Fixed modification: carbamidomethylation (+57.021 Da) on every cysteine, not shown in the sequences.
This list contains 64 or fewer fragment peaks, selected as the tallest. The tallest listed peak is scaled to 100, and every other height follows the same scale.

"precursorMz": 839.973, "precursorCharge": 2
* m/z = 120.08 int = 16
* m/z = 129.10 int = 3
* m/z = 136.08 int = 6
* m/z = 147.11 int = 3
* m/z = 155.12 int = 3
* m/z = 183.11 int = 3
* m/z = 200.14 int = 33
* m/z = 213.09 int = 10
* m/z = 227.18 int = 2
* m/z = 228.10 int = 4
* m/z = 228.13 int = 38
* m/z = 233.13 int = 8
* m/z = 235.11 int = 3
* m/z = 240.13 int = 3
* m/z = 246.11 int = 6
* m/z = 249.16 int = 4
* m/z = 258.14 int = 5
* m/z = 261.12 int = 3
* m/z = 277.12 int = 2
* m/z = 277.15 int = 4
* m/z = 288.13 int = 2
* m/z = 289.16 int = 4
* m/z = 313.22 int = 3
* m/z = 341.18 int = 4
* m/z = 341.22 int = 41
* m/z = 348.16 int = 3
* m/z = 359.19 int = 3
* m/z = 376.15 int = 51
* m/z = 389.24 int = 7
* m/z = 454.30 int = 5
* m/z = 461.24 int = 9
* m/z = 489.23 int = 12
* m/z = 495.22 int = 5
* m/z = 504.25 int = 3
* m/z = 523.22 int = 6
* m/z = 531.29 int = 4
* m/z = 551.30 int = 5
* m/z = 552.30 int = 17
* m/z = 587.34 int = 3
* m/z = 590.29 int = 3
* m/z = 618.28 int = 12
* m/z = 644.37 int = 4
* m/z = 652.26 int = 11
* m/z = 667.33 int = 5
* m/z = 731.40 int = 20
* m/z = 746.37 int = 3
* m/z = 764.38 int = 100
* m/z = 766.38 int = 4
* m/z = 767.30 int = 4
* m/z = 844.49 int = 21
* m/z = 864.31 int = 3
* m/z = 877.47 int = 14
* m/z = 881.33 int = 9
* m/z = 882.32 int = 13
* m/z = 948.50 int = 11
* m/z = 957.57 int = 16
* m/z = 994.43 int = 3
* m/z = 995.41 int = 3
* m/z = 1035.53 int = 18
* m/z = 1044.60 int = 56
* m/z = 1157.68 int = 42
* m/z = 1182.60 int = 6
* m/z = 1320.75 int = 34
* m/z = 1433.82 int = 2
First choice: TGSLYLSLISLLENR [high]
PTMs: none
Theoretical neutral mass: 1677.9301 Da
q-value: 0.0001
Observed mass: 1677.931 Da
What each peak is:
289.16	y2
531.29	y4
644.37	y5
731.40	y6
844.49	y7
957.57	y8
1044.60	y9
1157.68	y10
1320.75	y11
246.11	b3
359.19	b4
228.10	b3-H2O
341.18	b4-H2O
504.25	b5-H2O
240.13	internal GSL-H2O
258.14	internal GSL
136.08	immonium Y

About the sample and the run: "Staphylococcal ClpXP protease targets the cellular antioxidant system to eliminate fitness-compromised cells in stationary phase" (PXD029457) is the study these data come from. Sample source (organism): Staphylococcus aureus. Protein cleavage by trypsin. The instrument used was Orbitrap Fusion Lumos.